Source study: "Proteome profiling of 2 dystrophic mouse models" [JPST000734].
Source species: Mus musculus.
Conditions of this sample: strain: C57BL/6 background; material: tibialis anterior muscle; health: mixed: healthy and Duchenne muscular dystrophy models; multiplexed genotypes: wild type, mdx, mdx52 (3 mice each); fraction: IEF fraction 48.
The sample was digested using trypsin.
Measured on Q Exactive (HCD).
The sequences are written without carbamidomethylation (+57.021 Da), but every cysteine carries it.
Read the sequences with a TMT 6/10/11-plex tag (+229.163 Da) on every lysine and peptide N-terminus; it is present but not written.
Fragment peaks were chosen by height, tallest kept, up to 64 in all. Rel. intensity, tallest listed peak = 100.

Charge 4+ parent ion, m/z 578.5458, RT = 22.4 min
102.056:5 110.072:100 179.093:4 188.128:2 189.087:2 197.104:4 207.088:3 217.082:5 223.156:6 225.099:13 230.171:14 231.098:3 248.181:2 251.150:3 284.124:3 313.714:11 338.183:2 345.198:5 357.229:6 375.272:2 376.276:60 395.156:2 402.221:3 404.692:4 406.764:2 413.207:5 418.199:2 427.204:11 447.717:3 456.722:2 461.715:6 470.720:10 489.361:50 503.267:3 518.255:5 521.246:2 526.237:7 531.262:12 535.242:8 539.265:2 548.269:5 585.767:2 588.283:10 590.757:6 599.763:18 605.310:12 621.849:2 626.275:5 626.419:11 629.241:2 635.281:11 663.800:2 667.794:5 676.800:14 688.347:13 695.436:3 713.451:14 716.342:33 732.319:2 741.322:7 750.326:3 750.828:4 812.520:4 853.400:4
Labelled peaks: y1 +K 376.276, y2 +I 489.361, y3 +H 626.419, y3++ 313.714, y4 +S 713.451, y4++ 357.229, y5 +V 812.520, y5++ 406.764, y9++ 621.849, b1 +D 345.198, b2 +G 402.221, b3 +E 531.262, b4 +G 588.283, b5 +Q 716.342, b6 +H 853.400, b6++ 427.204, b7++ +S 470.720, b8++ +E 535.242, b9++ +E 599.763, b10++ +A 635.281, b12++ +TE 750.326, y4-H2O 695.436, b6-H2O++ 418.199, b7-H2O++ 461.715, b8-H2O++ 526.237, b9-H2O++ 590.757, b10-H2O++ 626.275, b11-H2O++ 676.800, b12-H2O++ 741.322, a3 503.267, a5 688.347, int(SE-CO) 189.087, int(HS-CO) 197.104, int(HS-H2O) 207.088, int(SE) 217.082, int(HI-CO) 223.156, int(HS) 225.099, int(TE) 231.098, int(HI) 251.150, int(SHI) 338.183, Imm-E 102.056, Imm-H 110.072, whole tag 230.171, b12++ M+1 750.828
Best hit: DGEGQHSEEATEVSHIK
Chance of being right: 0.99
Could also be: n/a
Modifications: only the fixed ones
Elemental formula: C91[13C]8H157N25[15N]2O36
Calculated mass: 2310.1494 Da
Share of listed intensity explained: 88%
Backbone bonds with an ion: 15 of 16
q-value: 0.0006
Residues the ladder does not order: T11-E12